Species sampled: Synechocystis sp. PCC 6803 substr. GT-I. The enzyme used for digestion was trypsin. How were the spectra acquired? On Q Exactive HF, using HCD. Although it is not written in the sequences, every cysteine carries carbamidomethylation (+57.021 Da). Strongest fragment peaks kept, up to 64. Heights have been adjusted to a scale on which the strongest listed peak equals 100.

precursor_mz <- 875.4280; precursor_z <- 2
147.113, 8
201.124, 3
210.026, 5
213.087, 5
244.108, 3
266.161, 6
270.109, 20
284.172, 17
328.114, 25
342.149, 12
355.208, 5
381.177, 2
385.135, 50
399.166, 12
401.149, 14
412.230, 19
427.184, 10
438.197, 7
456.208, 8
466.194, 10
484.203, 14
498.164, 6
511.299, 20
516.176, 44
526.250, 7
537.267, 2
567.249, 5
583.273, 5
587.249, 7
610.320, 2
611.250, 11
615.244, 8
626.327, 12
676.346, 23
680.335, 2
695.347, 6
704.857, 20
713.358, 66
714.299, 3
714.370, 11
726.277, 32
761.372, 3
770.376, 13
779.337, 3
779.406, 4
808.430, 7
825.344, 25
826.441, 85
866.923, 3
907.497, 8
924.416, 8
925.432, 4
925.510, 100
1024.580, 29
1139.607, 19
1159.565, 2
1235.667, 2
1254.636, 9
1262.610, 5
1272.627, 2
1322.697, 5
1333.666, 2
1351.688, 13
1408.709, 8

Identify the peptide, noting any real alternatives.
[Gln->pyro-Glu]-QVMGPDDVVISDVGAHK (0.99)

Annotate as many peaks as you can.
147.113 is y1, 201.124 is int(IS), 213.087 is int(PD), 266.161 is y2-18, 270.109 is int(GPD), 284.172 is y2, 328.114 is int(PDD), 342.149 is b3, 355.208 is y3, 385.135 is int(GPDD), 399.166 is b4, 401.149 is int(MGPD), 412.230 is y4, 427.184 is int(PDDV), 511.299 is y5, 526.250 is int(PDDVV), 611.250 is b6, 626.327 is y6, 676.346 is y13^2+, 695.347 is y7-18, 704.857 is y14^2+, 713.358 is y7, 726.277 is b7, 761.372 is y15-18^2+, 770.376 is y15^2+, 808.430 is y8-18, 825.344 is b8, 826.441 is y8, 907.497 is y9-18, 924.416 is b9, 925.510 is y9, 1024.580 is y10, 1139.607 is y11, 1254.636 is y12, 1333.666 is y13-18, 1351.688 is y13, 1408.709 is y14